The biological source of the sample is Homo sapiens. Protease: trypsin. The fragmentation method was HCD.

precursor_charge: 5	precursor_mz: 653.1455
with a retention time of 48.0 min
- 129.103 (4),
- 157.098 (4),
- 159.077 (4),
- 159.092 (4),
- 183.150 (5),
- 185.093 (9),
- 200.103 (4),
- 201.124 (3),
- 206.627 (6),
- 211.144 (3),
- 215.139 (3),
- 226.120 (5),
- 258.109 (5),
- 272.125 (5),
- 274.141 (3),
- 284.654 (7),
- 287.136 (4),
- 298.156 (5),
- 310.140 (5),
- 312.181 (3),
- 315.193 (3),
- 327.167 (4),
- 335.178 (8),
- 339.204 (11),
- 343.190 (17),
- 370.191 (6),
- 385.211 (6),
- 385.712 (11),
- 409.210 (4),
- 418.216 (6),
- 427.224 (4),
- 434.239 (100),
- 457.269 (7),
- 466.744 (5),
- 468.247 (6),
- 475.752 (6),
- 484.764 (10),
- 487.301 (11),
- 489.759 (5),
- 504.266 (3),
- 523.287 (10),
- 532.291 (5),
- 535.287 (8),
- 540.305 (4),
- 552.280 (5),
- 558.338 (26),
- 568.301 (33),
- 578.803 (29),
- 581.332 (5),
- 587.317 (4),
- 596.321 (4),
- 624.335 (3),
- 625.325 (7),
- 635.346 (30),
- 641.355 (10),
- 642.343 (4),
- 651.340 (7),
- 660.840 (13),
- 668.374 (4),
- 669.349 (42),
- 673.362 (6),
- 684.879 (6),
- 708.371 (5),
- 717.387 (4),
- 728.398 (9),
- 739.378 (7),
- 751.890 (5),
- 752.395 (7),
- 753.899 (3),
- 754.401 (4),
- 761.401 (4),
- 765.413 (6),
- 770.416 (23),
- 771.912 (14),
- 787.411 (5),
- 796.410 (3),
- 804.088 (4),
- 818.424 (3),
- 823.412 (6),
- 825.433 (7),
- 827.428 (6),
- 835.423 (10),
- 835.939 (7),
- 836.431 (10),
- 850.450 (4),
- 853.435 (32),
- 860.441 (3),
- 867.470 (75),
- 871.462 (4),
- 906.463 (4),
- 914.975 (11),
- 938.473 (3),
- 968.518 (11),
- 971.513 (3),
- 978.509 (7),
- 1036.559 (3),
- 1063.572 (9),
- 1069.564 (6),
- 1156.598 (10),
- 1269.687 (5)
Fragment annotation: 434.239 -> y8++; 867.470 -> y8; 669.349 -> b5; 568.301 -> b4; 853.435 -> b7; 635.346 -> y12++; 578.803 -> y11++; 558.338 -> y5; 770.416 -> y7; 343.190 -> b2; 771.912 -> y15++; 660.840 -> b11++; 914.975 -> y18++; 487.301 -> y4; 968.518 -> y9; 385.712 -> y7++; 339.204 -> internal PLQ; 523.287 -> b9-H2O++; 1156.598 -> y11; 836.431 -> b7-H2O isotope; 484.764 -> y9++; 835.423 -> b7-H2O; 641.355 -> a5; 1063.572 -> b9; 728.398 -> y14++; 185.093 -> internal PS; 335.178 -> b5++; 535.287 -> y10++; 284.654 -> b4++; 835.939 -> y16++; 651.340 -> b5-H2O; 752.395 -> b13-H2O++ isotope; 468.247 -> internal PLQE; 475.752 -> b8++; 827.428 -> y16-NH3++; 673.362 -> y6; 418.216 -> b7-H2O++; 1069.564 -> y10; 684.879 -> y13++; 183.150 -> internal PL-CO; 787.411 -> b14-H2O++; 466.744 -> b8-H2O++; 310.140 -> internal PPD; 258.109 -> internal QE; 581.332 -> internal PLQEL; 226.120 -> internal PQ; 751.890 -> b13-H2O++; 532.291 -> b9++; 708.371 -> b12-H2O++; 1269.687 -> y12; 587.317 -> b10-H2O++; 159.077 -> internal SA; 157.098 -> internal PS-CO; 871.462 -> y17++; 427.224 -> b7++; 596.321 -> b10++; 906.463 -> y18-NH3++; 327.167 -> internal PQT; 200.103 -> internal AQ; 717.387 -> b12++; 287.136 -> internal SAQ; 159.092 -> immonium W; 129.103 -> y1-H2O; 540.305 -> a4; 850.450 -> y8-NH3; 201.124 -> internal LS; 860.441 -> b15++; 938.473 -> b17-H2O++; 315.193 -> a2; 274.141 -> internal SSV; 211.144 -> internal PL; 971.513 -> y19++
Best candidate: RWPQTPSPLQELSAQSSVLSTTPPDAPSRK (confident)
Chemical formula: C142H229N41O47; Explained intensity: 85%; Residues the ladder does not order: R1-W2, P3-Q4, P6-S7, P27-K30